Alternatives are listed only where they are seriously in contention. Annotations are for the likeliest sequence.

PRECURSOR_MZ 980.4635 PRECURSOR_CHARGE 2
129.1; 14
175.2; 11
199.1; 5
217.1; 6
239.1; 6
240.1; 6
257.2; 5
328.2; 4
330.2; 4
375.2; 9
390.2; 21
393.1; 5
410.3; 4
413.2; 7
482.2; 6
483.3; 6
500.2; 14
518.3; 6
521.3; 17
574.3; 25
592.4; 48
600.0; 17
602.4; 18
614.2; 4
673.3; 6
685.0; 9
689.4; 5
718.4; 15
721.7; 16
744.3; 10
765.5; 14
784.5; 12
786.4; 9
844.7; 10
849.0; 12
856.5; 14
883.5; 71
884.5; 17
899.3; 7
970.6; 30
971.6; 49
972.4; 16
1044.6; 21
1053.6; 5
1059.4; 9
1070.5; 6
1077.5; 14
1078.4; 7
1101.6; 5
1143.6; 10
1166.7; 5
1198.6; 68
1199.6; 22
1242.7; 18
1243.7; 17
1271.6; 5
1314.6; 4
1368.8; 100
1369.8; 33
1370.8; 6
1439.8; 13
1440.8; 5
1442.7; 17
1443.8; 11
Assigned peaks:
- y3 +SRK, 390.2
- y5 +PD, 602.4
- y6 +S, 689.4
- y7 +P, 786.4
- y8 +P, 883.5
- y9 +S, 970.6
- y10 +M, 1101.6
- y11 +P, 1198.6
- y11^2, 600.0
- y12^2 +F, 673.3
- y13 +P, 1442.7
- y14^2 +S, 765.5
- y16^2 +GT, 844.7
- b4, 330.2
- b6 +TS, 518.3
- b11, 1077.5
- b13 +PP, 1271.6
- y1-H2O, 129.1
- b5-H2O, 413.2
- b6-H2O, 500.2
- b8-H2O, 744.3
- b11-H2O, 1059.4
- parent-H2O^2, 971.6
- y8 M+1, 884.5
- b11 M+1, 1078.4
- y11 M+1, 1199.6
- y13 M+1, 1443.8
Match: GSQGTSPFPMSPPSPDSRK
ID confidence: near certain, 99%
Elemental formula: C83H130N24O29S | Precursor error: -1.6 ppm | Matched intensity: 48% | Taxon: Mus musculus

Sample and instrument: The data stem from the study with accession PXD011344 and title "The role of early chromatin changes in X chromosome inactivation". Organism: Mus musculus. Experimental condition: strain: TX1072 female embryonic stem cell line or derived clone; material: embryonic stem cell nuclear extract; extract: anti-FLAG immunoprecipitation, on-bead digest. Proteolytic enzyme: trypsin. Spectra were recorded on Orbitrap Fusion using HCD fragmentation. MS2 resolution: low (0.5 m/z tolerance).